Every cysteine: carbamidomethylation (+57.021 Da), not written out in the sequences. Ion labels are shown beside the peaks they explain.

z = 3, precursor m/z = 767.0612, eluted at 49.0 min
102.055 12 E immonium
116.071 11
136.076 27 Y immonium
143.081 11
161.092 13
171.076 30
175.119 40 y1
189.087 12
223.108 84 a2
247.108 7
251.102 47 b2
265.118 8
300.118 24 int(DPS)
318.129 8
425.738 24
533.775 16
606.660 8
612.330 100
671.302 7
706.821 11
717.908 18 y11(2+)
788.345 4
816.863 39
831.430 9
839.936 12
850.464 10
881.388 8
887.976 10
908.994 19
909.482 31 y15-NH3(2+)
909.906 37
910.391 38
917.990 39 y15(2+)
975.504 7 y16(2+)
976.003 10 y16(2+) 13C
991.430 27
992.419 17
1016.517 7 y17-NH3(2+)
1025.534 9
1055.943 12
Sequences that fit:
1) SYVDPSTDERLSYTQLLRR: 0.90
Mods: none | Chemical formula: C99H159N29O34 | Calculated monoisotopic mass: 2298.1604 Da | Error: +0.6 ppm | Cleavages seen: 5 of 18 | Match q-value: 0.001 | Protein: Plectin (PLEC, Q15149) | Position in protein: 3982-4000 | Taxon: Homo sapiens | Neutral mass: 2298.162 Da

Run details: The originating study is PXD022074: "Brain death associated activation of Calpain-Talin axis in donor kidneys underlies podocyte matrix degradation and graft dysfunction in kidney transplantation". Material from Homo sapiens was analysed. Sample details: run type: fraction series; material: kidney cortex biopsy, pooled; fraction: gel slice 03. The peptides come from proteins digested with trypsin. Tandem mass spectra were obtained on Q Exactive HF.